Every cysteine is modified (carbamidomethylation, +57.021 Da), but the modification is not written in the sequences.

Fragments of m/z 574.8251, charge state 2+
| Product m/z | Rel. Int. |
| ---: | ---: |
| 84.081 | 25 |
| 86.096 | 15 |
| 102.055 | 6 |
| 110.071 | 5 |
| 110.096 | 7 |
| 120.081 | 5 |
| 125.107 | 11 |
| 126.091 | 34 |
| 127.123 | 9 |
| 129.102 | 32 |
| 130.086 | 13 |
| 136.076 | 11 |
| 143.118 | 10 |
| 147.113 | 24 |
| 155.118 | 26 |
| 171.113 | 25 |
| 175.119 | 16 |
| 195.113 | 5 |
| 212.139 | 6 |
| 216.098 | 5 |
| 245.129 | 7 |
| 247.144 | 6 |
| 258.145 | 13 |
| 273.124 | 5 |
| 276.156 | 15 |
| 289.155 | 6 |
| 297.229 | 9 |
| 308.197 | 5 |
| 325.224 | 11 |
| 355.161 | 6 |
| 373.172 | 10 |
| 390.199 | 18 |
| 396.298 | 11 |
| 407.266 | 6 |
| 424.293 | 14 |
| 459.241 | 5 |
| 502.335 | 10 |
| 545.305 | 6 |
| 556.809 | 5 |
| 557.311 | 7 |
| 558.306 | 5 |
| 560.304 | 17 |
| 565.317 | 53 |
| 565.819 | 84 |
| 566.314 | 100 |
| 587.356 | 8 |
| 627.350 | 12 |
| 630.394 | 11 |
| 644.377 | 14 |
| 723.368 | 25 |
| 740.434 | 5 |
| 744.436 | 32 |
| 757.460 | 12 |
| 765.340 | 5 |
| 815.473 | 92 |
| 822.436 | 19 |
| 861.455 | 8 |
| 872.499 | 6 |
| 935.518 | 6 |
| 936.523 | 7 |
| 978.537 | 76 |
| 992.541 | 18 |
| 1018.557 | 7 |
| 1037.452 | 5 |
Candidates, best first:
  (+42.01)-KYANQTLLR (prob. 85%)
  K(+42.01)YANQTLLR (prob. 5%)
The doubt is over which residue is modified.
Molecular formula: C51H85N15O15
Calculated monoisotopic mass: 1147.6350 Da
Intensity explained: 46%
Cleavages seen: 6 of 8
Protein: Fructose-1,6-bisphosphate aldolase, class II (fba, A0A2A6ECV4)
Residues: 62-70
Organism: Prevotella intermedia
Measured neutral mass: 1147.636 Da
Residues the ladder does not order: T6-L8
Matched peaks for the leading candidate: 566.314: precursor-17^2, 815.473: y7, 565.819: precursor-18^2, 978.537: y8, 744.436: y6, 84.081: immonium K-17, 171.113: b1, 175.119: y1, 86.096: immonium L/I, 630.394: y5, 136.076: immonium Y, 502.335: y4, 143.118: a1

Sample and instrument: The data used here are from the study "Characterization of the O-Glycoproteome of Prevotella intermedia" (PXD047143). Sampled organism(s): Prevotella intermedia ATCC 25611 = DSM 20706. The sample: strain: ATCC 25611. Digest: trypsin. Instrument used: Orbitrap Fusion Lumos. Fragmentation used: HCD.